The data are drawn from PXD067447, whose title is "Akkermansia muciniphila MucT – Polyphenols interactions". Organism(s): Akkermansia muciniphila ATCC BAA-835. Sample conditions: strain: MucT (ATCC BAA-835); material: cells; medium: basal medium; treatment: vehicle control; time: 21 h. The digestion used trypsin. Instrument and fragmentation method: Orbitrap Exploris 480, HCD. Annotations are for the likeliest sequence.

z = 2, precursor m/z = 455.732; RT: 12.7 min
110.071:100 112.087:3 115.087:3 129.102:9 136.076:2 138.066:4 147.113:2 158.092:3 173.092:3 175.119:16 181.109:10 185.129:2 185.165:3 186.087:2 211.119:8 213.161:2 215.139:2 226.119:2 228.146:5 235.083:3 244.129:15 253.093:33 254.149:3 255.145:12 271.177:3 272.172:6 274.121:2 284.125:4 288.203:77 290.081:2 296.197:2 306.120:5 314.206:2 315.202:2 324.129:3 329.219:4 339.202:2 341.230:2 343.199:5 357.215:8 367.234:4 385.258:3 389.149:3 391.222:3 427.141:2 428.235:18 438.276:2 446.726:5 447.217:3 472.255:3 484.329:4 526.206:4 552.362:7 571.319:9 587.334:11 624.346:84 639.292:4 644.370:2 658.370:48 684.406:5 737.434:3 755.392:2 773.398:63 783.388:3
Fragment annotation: 110.071 is immonium H; 112.087 is immonium R-NH3; 158.092 is y1-NH3; 175.119 is y1; 185.165 is int VL-CO; 213.161 is int VL; 235.083 is b2-H2O; 253.093 is b2; 255.145 is y2-NH3; 272.172 is y2; 274.121 is int ACV; 290.081 is int DAC; 306.120 is b3-H2O; 324.129 is b3; 385.258 is y3; 389.149 is int DACV; 427.141 is b4; 446.726 is precursor-H2O++; 447.217 is precursor-NH3++; 484.329 is y4; 526.206 is b5; 587.334 is y5; 639.292 is b6; 658.370 is y6; 755.392 is y7-H2O; 773.398 is y7
Sequence: HDACVLPR, probability 0.99
Formula: C38H63N13O11S
Calculated mass: 909.4491 Da
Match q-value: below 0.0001
From protein: Chorismate synthase (aroC, B2UNJ5)
Residues: 328-335
Organism: Akkermansia muciniphila
Precursor neutral mass: 909.449 Da
Order not fixed by the main ion series: none
Apparently also in the isolation window: ARIPADIR, 2+, precursor 456.28. Ions: 228.146 is b2; 288.203 is y2; 341.230 is b3; 571.319 is y5; 624.346 is b6; 684.406 is y6; 737.434 is b7